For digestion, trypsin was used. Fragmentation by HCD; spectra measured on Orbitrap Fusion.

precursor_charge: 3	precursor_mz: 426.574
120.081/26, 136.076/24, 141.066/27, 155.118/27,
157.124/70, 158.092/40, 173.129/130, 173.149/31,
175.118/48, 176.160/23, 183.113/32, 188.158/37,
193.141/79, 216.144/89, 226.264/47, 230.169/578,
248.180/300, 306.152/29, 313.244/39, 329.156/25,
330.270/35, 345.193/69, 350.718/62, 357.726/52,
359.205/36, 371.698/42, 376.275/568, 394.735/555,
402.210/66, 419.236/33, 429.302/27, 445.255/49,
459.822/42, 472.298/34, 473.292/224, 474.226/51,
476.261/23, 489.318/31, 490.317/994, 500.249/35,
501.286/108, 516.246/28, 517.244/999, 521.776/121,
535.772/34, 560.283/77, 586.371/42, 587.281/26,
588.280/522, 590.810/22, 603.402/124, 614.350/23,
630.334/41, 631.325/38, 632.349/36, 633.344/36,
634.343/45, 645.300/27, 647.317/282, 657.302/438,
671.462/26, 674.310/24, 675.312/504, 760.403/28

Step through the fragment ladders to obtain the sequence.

The precursor m/z of 426.574 at charge 3+ translates to a neutral mass of 1276.700 Da.

Take water plus a proton (19.018) as the start and read the y series from the C-terminus:
y1 376.275: +357.257 = K(+229.16)
y2 490.317: +114.042 = N
y3 603.402: +113.085 = L/I
Subtract the last y ion from the whole peptide (MH+): 674.31 = a gap, not read here

The b series is read from the N-terminus and starts from a proton (1.007):
b1 345.193: +344.186 = D with the terminal +229.16
b3 517.244: +172.051 = a gap that could be D + G
b4 588.280: +71.036 = A
b5 675.312: +87.032 = S
Whole peptide (MH+, less water) minus the last b ion: 584.38 = a gap, not read here

These singly charged ions give only part of the sequence: (+229.16)-D<172.051>ASLNK(+229.16). L = Leu or Ile.

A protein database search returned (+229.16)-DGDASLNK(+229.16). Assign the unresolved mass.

- GD: calculated 172.048, observed 172.051
The whole peptide comes to 1276.703 Da, against 1276.700 measured.

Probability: 0.99
Assignments: b3 at 517.24 | y2 at 490.32 | cleaved tag at 230.17 | y1 at 376.28 | b4 at 588.28 | b5 at 675.31 | b5-H2O at 657.30 | a5 at 647.32 | y2-NH3 at 473.29 | y3 at 603.40 | a4 at 560.28 | b1 at 345.19 | y3-NH3 at 586.37